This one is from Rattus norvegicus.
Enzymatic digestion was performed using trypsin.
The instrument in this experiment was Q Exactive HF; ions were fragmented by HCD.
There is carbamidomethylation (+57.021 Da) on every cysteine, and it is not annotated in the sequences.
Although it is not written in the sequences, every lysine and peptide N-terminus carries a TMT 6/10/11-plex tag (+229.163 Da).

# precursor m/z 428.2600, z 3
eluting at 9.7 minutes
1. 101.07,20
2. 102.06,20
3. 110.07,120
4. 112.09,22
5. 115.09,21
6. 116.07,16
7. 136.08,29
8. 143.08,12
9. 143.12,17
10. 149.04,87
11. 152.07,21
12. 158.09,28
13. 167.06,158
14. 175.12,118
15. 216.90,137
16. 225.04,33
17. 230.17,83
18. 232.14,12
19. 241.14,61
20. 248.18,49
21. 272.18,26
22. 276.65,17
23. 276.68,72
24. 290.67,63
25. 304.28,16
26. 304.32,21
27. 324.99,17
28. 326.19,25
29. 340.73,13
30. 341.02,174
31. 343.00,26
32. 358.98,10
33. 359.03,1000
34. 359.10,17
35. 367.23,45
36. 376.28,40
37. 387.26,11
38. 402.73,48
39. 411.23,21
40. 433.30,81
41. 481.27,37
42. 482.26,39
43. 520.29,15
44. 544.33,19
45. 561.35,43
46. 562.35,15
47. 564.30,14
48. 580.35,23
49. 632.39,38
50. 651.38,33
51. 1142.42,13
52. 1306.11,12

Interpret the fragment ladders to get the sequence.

A precursor at m/z 428.2600 with charge 3+ means a neutral mass of 1281.758 Da.

Starting from water plus a proton (19.018), the y series reads from the C-terminus:
y1 376.28: +357.26 = K(+229.16)
y2 433.30: +57.02 = G
y3 561.35: +128.05 = Q
y4 632.39: +71.04 = A
Remaining mass between the last y ion and MH+: 650.38 = a gap of unknown composition

For the b series, read from the N-terminus and start from a proton (1.007):
b1 367.23: +366.22 = H with the terminal +229.16
b2 481.27: +114.04 = N
b3 580.35: +99.08 = V
b4 651.38: +71.03 = A

Result: HNVAAQGK, 1281.756 Da (calculated).

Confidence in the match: 0.99
Marked peaks: 101.07 is Imm-Q, 110.07 is Imm-H, 230.17 is intact tag, 232.14 is b2-H2O++, 241.14 is b2++, 290.67 is b3++, 326.19 is b4++, 367.23 is b1, 376.28 is y1, 433.30 is y2, 481.27 is b2, 544.33 is y3-NH3, 561.35 is y3, 580.35 is b3, 632.39 is y4, 651.38 is b4